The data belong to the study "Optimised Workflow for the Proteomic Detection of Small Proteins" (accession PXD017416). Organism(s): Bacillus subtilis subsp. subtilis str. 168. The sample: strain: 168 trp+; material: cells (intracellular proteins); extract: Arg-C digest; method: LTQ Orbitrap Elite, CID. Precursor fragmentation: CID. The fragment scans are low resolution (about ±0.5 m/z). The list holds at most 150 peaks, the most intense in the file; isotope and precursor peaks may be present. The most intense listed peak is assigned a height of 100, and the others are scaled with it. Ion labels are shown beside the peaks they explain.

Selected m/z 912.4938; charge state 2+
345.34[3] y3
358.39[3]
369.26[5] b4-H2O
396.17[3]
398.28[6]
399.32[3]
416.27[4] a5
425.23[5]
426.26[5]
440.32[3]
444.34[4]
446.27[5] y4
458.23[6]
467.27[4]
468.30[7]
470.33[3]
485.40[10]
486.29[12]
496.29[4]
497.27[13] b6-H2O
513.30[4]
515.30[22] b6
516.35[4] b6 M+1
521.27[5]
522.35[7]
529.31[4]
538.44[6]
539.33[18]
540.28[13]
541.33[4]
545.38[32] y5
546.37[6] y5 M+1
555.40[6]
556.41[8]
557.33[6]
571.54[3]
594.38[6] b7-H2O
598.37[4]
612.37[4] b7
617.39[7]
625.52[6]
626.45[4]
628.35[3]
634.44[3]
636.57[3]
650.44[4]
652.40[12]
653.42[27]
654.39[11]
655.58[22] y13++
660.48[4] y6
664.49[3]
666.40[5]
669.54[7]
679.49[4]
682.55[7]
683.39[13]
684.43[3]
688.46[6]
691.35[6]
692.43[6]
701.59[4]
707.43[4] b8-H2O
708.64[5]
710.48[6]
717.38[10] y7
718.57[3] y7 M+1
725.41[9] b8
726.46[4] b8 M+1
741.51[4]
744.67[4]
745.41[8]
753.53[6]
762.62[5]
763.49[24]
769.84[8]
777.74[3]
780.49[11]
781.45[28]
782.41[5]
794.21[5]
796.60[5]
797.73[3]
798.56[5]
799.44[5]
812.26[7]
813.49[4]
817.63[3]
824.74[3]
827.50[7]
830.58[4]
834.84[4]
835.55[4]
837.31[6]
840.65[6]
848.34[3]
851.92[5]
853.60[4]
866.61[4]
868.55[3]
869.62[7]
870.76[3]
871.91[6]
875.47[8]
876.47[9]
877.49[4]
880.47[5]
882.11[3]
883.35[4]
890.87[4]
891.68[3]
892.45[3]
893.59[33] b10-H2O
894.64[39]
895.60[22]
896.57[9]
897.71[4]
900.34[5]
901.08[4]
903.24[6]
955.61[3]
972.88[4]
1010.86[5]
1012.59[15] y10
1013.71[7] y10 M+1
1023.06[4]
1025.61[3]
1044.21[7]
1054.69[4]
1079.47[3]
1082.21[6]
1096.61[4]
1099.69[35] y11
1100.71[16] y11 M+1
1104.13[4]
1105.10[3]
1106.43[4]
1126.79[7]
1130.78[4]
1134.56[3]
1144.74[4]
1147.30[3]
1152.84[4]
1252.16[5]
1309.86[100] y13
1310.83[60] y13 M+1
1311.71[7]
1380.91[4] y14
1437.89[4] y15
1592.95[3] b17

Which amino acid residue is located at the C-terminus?
The residue is arginine (R).

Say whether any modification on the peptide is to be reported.
No modification to report.

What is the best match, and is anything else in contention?
1. AVDTGAPISVPVGDVTLGR | 99%

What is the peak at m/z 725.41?
The peak at m/z 725.41 is b8: the first 8 residues (AVDTGAPI), charge 1+.